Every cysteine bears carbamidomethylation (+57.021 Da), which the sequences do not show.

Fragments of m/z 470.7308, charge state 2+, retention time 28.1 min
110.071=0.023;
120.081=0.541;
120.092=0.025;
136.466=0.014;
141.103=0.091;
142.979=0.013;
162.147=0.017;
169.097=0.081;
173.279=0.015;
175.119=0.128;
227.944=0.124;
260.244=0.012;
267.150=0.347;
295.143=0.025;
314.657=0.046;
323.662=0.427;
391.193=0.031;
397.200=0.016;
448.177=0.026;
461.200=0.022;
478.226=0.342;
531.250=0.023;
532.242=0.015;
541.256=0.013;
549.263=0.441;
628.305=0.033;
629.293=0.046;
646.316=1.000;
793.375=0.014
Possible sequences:
- FFPASTDR (99%)
Monoisotopic mass: 939.4450 Da | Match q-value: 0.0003 | From protein: Protein disulfide-isomerase (P4HB, G5BJ77) | Precursor neutral mass: 939.447 Da
Interpreted peaks: 646.316 is y6, 120.081 is imm(F), 549.263 is y5, 323.662 is y6 2+, 267.150 is a2, 478.226 is y4, 175.119 is y1, 141.103 is int(PA-CO), 169.097 is int(PA), 629.293 is y6-NH3, 314.657 is y6-H2O 2+, 628.305 is y6-H2O, 391.193 is y3, 295.143 is b2, 531.250 is y5-H2O, 461.200 is y4-NH3, 397.200 is y7 2+, 532.242 is y5-NH3

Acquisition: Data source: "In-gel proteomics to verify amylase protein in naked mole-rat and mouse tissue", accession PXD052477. Organisms in this study: Mus musculus and Heterocephalus glaber. Sample details: extract: in-gel tryptic digest. Protease for the digest: trypsin. Instrument and fragmentation method: Orbitrap Exploris 480, HCD.